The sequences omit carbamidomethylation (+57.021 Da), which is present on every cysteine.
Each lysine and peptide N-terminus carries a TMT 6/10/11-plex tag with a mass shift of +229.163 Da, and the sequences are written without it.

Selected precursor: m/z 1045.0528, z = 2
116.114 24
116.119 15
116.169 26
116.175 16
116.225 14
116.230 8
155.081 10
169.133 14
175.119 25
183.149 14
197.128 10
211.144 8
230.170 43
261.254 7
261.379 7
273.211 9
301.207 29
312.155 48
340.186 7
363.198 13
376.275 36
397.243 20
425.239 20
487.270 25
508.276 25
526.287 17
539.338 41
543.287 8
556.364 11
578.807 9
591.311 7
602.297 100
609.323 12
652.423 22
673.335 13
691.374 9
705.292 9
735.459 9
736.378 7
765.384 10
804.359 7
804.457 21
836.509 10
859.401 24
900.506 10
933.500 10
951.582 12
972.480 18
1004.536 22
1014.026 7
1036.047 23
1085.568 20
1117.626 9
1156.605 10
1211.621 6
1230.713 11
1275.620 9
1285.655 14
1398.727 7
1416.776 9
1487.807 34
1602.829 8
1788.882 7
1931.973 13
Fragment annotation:
y1 +R 175.119
y3 +ST 363.198
y6 +SQI 691.374
y7 +L 804.457
y8 +E 933.500
y9 +A 1004.536
y10 +I 1117.626
y11 +L 1230.713
y13 +GE 1416.776
y14 +A 1487.807
y15 +D 1602.829
y17 +GE 1788.882
b1 +A 301.207
b3 +GE 487.270
b4 +D 602.297
b5 +A 673.335
b7 +GE 859.401
b8 +L 972.480
b9 +I 1085.568
b10 +A 1156.605
b11 +E 1285.655
b12 +L 1398.727
a1 273.211
precursor-H2O^2 1036.047
whole tag 230.170
Leading candidate: AGEDAGELIAELSQISTR (99%)
Chemical formula: C85[13C]4H150N23[15N]O33
Explained intensity: 48%
Bonds covered: 12 of 17
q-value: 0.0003
Order not shown by the fragments: G2-E3, G6-E7, S13-I15, S16-T17

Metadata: The sample was sourced from Oceanidesulfovibrio marinus. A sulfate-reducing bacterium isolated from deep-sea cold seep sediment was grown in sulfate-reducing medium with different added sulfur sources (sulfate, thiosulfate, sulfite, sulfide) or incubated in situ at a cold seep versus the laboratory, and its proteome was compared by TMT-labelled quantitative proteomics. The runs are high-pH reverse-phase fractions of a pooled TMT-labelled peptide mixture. Recorded for this sample: run type: fraction series; strain: CS1; material: cells. enzyme=trypsin. Recorded with HCD fragmentation (instrument: Q Exactive Plus).